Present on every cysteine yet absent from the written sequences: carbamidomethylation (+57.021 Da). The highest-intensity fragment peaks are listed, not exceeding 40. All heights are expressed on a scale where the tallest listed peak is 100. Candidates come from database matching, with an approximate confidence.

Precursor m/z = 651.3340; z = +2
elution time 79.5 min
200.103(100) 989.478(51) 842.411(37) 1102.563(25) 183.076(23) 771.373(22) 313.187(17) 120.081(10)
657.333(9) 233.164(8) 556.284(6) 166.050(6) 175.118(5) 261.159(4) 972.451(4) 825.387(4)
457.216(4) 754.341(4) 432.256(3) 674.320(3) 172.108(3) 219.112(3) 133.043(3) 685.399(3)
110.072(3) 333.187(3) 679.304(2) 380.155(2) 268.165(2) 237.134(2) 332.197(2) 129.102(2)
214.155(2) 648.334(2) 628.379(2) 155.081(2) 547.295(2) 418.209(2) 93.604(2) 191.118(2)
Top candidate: AQIFANTVD(-h2o)NAR
Match confidence: probable
Formula: C56H88N18O18; Order not fixed by the main ion series: A1-Q2, D9-A11
Assigned peaks:
- 175.118: y1
- 457.216: y4
- 556.284: y5
- 657.333: y6
- 771.373: y7
- 842.411: y8
- 989.478: y9
- 1102.563: y10
- 200.103: b2
- 313.187: b3
- 754.341: y7-NH3
- 825.387: y8-NH3
- 972.451: y9-NH3
- 183.076: b2-NH3
- 172.108: a2
- 191.118: internal FA-CO
- 219.112: internal FA
- 233.164: internal IF-CO
- 261.159: internal IF
- 332.197: internal IFA
- 120.081: immonium F

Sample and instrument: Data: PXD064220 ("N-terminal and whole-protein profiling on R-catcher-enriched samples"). The sample under study is from Homo sapiens. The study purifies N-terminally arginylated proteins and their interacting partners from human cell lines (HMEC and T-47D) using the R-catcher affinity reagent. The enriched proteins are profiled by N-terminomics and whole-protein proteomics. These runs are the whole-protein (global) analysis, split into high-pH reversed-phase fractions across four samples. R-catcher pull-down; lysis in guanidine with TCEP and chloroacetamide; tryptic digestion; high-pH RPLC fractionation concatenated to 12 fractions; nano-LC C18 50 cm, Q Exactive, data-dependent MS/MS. Sample details: material: cell line lysate, R-catcher-enriched proteins; treatment: R-catcher pull-down (N-terminal arginylation binder); extract: whole-protein tryptic digest, high-pH RPLC fractionated; fraction: high-pH fraction 12. Proteolysis: trypsin. Tandem mass spectra were obtained on Q Exactive by means of HCD fragmentation.